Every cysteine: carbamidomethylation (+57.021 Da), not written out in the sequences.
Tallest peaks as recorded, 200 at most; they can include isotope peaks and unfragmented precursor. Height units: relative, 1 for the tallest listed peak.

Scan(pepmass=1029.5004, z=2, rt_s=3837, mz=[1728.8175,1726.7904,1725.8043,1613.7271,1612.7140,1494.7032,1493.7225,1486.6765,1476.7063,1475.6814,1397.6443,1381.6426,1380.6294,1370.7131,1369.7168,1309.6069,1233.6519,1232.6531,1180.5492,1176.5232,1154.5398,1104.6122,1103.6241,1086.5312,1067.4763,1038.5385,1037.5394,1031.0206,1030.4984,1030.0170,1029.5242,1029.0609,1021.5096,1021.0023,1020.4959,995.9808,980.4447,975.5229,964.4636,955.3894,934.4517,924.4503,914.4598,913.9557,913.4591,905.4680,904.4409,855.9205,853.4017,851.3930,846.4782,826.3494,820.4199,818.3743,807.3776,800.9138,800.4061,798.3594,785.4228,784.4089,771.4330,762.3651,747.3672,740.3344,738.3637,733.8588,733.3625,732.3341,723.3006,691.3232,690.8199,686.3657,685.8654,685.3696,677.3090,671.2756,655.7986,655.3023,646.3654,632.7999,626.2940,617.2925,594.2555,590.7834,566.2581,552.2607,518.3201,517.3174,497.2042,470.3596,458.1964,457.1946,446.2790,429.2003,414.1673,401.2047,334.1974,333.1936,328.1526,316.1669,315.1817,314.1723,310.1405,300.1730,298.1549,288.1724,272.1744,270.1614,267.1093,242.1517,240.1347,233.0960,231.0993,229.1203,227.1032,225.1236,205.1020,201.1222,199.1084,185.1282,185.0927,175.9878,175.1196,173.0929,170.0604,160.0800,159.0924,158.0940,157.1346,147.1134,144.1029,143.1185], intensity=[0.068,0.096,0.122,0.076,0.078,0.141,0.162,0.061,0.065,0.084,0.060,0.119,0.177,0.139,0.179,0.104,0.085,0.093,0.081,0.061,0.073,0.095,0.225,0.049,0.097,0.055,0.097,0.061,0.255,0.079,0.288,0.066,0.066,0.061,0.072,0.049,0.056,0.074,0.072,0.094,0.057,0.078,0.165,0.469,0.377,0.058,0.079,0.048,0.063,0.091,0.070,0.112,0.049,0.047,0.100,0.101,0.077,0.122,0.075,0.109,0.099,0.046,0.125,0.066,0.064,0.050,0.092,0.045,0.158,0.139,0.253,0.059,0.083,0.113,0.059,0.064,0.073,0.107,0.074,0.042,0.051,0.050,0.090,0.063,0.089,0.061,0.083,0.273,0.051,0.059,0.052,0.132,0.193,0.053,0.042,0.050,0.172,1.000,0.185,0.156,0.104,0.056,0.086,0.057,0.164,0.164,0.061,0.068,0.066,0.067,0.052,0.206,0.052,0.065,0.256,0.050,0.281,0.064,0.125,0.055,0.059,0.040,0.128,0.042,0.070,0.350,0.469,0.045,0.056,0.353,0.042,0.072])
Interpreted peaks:
y1 +K 147.1134
y2 +W 333.1936
y3 +L 446.2790
y4 +A 517.3174
y5 +E 646.3654
y7 +SL 846.4782
y8 +E 975.5229
y9 +K 1103.6241
y10 +E 1232.6531
y11 +H 1369.7168
y11++ 685.3696
y13++ +TE 800.4061
y14 +E 1728.8175
y15++ +P 913.4591
b2 +MT 233.0960
b7 826.3494
b8 +E 955.3894
b14 1612.7140
b15 +L 1725.8043
y2-H2O 315.1817
y2-NH3 316.1669
y14-H2O++ 855.9205
y15-H2O++ 904.4409
b6-H2O 671.2756
b14-NH3++ 798.3594
a2 205.1020
precursor-H2O++ 1020.4959
internal-AL-CO 157.1346
internal-AL 185.1282
internal-TP 199.1084
internal-PE 227.1032
internal-ET 231.0993
internal-EH 267.1093
internal-LW 300.1730
internal-TPE-H2O 310.1405
internal-LEA 314.1723
internal-TPE 328.1526
internal-SLEA 401.2047
internal-TPET 429.2003
internal-PETE 457.1946
internal-ETEH 497.2042
internal-PETEH 594.2555
internal-PETEHE 723.3006
immonium W 159.0924
y2 iso1 334.1974
internal-PETE iso1 458.1964
y4 iso1 518.3201
y11++ iso1 685.8654
y11++ iso2 686.3657
y13++ iso1 800.9138
y15++ iso1 913.9557
y15++ iso2 914.4598
precursor-H2O++ iso1 1021.0023
precursor-H2O++ iso2 1021.5096
y10 iso1 1233.6519
y11 iso1 1370.7131
b14 iso1 1613.7271
Proposed peptides:
- MTPETEHEKESLEALWK - 99%
Modifications: none
Molecular formula: C90H140N22O31S
Calculated monoisotopic mass: 2056.9776 Da
Precursor mass error: +4.2 ppm
Explained intensity: 56%
Bond coverage: 13 of 16
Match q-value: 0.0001
Protein: Uncharacterized protein (KsCSTR_47000, Q1PW34)
Organism: Kuenenia stuttgartiensis
Measured neutral mass: 2056.986 Da

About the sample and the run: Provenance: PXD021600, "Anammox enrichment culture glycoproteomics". Organisms in this study: Candidatus Kuenenia stuttgartensis and Candidatus Brocadia sapporoensis. The sample: material: enrichment culture biomass. Cleaved with trypsin. For these measurements the instrument was Q Exactive and fragmentation was done by HCD.